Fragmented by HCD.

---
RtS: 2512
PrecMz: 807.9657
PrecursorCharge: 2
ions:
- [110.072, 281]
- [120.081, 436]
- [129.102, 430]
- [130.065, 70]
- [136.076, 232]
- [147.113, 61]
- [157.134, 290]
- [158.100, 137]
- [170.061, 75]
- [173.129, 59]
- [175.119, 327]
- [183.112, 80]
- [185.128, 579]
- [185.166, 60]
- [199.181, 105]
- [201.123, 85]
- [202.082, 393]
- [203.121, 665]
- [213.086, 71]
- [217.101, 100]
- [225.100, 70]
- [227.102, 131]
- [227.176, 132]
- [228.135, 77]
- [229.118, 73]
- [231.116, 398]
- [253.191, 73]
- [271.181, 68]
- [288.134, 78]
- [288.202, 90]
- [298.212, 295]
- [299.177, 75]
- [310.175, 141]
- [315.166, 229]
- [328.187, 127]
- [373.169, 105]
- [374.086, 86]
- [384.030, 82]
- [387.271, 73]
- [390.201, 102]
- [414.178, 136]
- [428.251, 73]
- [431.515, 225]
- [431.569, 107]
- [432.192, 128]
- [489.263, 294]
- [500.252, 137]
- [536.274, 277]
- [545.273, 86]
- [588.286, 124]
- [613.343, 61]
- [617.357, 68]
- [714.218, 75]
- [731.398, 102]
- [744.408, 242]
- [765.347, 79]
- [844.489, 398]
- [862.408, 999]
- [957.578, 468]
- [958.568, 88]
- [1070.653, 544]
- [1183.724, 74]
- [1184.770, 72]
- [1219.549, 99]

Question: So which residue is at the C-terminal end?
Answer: That is lysine (K).

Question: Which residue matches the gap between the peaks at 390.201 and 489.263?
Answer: They sit 99.062 apart, and that matches valine (V) (residue mass 99.068).

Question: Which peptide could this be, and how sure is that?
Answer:
#1 MVSNILLINKVNEK (prob. 0.99)

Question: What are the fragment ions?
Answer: 203.121 a(2) | 1070.653 y(9) | 957.578 y(8) | 129.102 y(1)-H2O | 231.116 b(2) | 844.489 y(7) | 489.263 y(4) | 315.166 internal SNI | 414.178 b(4)-H2O | 432.192 b(4) | 373.169 y(3)-NH3 | 390.201 y(3) | 731.398 y(6) | 545.273 b(5) | 1183.724 y(10) | 428.251 internal SNIL | 617.357 y(5) | 147.113 y(1)

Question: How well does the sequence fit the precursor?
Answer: The calculated value is m/z 807.9660, and the resulting error is -0.4 ppm.

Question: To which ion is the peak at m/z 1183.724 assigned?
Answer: m/z 1183.724 is identified as y(10), representing the last 10 residues (ILLINKVNEK), charge 1+.

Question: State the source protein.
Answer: Guanine deaminase (GDA, Q9Y2T3), residues 348 to 361.

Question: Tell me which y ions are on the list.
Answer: y1, y3, y4, y5, y6, y7, y8, y9 and y10.